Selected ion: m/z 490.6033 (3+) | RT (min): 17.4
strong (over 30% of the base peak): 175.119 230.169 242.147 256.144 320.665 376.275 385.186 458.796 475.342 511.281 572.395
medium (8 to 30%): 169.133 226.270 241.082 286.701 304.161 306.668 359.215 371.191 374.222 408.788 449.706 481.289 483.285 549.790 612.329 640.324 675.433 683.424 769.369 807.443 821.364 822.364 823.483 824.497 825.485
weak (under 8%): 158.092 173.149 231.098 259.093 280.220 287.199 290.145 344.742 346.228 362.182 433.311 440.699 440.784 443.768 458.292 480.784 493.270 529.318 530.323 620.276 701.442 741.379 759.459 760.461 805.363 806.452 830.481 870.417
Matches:
1. (tmt)-GSHEEEPVK(tmt) [very strong]
Share of listed intensity explained: 52%
Bonds covered: 7 of 8
Protein: SWI/SNF-related matrix-associated actin-dependent regulator of chromatin subfamily E member 1-related (HMG20B, Q9P0W2)
Residues: 44-52
Taxon: Homo sapiens
Measured neutral mass: 1468.788 Da
Stretches of unproven order: G1-S2
Annotated peaks:
| m/z | ion |
|---|---|
| 230.169 | whole tag |
| 231.098 | int. EE-CO |
| 241.082 | int. EE-H2O |
| 256.144 | b3 2+ |
| 259.093 | int. EE |
| 286.701 | y3 2+ |
| 320.665 | b4 2+ |
| 346.228 | a2 |
| 374.222 | b2 |
| 376.275 | y1 |
| 385.186 | b5 2+ |
| 440.699 | b6-H2O 2+ |
| 449.706 | b6 2+ |
| 475.342 | y2 |
| 483.285 | a3 |
| 493.270 | b3-H2O |
| 511.281 | b3 |
| 572.395 | y3 |
| 612.329 | a4 |
| 640.324 | b4 |
| 683.424 | y4-H2O |
| 701.442 | y4 |
| 769.369 | b5 |
| 830.481 | y5 |

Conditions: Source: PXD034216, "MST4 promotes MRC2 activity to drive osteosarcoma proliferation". Sample species: Homo sapiens. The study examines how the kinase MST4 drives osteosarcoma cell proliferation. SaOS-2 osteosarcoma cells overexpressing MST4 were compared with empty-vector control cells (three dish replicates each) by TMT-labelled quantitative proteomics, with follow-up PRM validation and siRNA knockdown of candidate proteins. Recorded for this sample: strain: SaOS-2; material: osteosarcoma cells; tmt mix: MST4 overexpression and empty vector control, three replicates each. The sample was digested using trypsin. Acquired on Orbitrap Fusion with HCD.